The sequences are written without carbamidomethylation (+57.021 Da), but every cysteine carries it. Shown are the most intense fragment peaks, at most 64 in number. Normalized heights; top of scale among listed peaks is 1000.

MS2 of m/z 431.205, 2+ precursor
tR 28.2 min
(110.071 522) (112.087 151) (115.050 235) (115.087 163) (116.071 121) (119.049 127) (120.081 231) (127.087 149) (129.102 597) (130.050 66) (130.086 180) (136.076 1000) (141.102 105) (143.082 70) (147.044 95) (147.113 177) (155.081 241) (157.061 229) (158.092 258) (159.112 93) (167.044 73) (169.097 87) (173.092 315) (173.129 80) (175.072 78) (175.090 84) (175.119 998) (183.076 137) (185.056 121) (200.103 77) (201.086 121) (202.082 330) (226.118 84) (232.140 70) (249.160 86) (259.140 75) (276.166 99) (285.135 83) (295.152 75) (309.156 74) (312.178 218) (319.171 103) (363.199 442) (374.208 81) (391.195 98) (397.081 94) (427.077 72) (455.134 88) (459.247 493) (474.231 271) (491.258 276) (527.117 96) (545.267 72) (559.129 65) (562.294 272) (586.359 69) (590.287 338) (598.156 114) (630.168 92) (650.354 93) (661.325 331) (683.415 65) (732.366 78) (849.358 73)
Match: EAAAGEGTR (99%)
Theoretical neutral mass: 860.3988 Da
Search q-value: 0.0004
Protein match: Tubby-like protein (TULP1, A0A5F9D6E1)
Species: Oryctolagus cuniculus
Residues whose order the peaks leave open: A4-G7
Fragment annotation:
112.087: immonium R-NH3
158.092: y1-NH3+
173.092: a2+
175.119: y1+
183.076: b2-H2O+
200.103: int(AAG)
201.086: b2+
259.140: y2-NH3+
276.166: y2+
590.287: y6+
661.325: y7+
732.366: y8+

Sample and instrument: This sample is of Oryctolagus cuniculus origin. The proteins were cleaved with trypsin. The experiment used Orbitrap Exploris 240 as its mass spectrometer.